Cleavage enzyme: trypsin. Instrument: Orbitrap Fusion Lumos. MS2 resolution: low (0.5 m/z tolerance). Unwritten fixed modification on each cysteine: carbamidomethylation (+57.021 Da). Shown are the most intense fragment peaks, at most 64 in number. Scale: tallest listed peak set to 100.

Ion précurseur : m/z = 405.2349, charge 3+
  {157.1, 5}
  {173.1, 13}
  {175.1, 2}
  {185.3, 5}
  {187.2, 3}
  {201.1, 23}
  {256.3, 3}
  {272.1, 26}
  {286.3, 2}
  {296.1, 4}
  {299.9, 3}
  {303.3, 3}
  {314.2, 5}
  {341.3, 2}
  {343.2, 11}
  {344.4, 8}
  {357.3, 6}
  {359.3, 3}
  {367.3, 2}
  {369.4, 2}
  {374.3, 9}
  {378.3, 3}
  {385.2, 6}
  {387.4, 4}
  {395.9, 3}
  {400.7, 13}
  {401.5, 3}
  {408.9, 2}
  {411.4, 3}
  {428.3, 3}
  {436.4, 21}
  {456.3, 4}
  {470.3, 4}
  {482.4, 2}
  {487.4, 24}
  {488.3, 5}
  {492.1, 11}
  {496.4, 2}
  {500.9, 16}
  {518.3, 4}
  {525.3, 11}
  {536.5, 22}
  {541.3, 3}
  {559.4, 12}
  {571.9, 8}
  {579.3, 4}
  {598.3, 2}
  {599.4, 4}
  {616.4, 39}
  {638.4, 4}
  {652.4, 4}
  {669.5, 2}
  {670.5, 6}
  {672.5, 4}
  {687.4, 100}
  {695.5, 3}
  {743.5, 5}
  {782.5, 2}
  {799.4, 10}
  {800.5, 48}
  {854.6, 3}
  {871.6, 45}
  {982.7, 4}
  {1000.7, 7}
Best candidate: AAAEALAELARK (99%)
PTMs: none
Monoisotopic mass: 1212.6826 Da
Precursor mass error: +0.2 ppm
Measured neutral mass: 1212.683 Da
Peak labels:
  286.3 y2-NH3
  303.3 y2
  343.2 b4
  357.3 y3-NH3
  374.3 y3
  400.7 y7++
  436.4 y8++
  456.3 b10++
  487.4 y4
  488.3 y4 13C
  492.1 y9-H2O++
  500.9 y9++
  525.3 b11-H2O++
  536.5 y10++
  571.9 y11++
  598.3 b7
  599.4 y5-NH3
  616.4 y5
  670.5 y6-NH3
  687.4 y6
  782.5 y7-H2O
  800.5 y7
  854.6 y8-NH3
  871.6 y8
  1000.7 y9